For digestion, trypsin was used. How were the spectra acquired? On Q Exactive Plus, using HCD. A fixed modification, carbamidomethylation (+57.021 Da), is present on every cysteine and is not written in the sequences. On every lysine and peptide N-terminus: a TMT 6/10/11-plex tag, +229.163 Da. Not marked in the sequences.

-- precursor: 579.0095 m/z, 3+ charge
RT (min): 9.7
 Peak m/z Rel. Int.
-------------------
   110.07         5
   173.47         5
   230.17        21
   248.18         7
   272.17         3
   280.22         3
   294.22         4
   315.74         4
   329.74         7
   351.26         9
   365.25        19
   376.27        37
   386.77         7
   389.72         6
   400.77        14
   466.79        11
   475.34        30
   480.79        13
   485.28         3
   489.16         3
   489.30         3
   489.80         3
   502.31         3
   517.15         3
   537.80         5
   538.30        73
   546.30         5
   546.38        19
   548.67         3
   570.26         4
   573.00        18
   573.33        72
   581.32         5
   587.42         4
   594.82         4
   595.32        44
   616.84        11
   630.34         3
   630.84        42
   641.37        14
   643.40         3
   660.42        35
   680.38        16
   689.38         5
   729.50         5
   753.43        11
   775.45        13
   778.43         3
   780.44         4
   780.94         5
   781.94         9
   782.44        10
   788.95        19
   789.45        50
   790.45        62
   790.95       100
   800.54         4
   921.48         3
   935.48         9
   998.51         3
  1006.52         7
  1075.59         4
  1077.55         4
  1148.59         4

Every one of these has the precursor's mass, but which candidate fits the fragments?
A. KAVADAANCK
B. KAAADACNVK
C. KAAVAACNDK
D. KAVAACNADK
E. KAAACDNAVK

E, sequence KAAACDNAVK. The matched b and y ions number 7 for A, 15 for B, 10 for C, 7 for D and 22 for E.

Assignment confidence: very strong, 99%
Matched peaks: 376.27 [y1+], 475.34 [y2+], 546.38 [y3+], 660.42 [y4+], 775.45 [y5+], 935.48 [y6+], 1006.52 [y7+], 1077.55 [y8+], 1148.59 [y9+], 587.42 [b1+], 294.22 [b1++], 329.74 [b2++], 729.50 [b3+], 365.25 [b3++], 800.54 [b4+], 400.77 [b4++], 480.79 [b5++], 1075.59 [b6+], 538.30 [b6++], 595.32 [b7++], 630.84 [b8++], 680.38 [b9++], 643.40 [y4-NH3+], 573.00 [p-H2O+++], 573.33 [p-NH3+++], 230.17 [cleaved tag]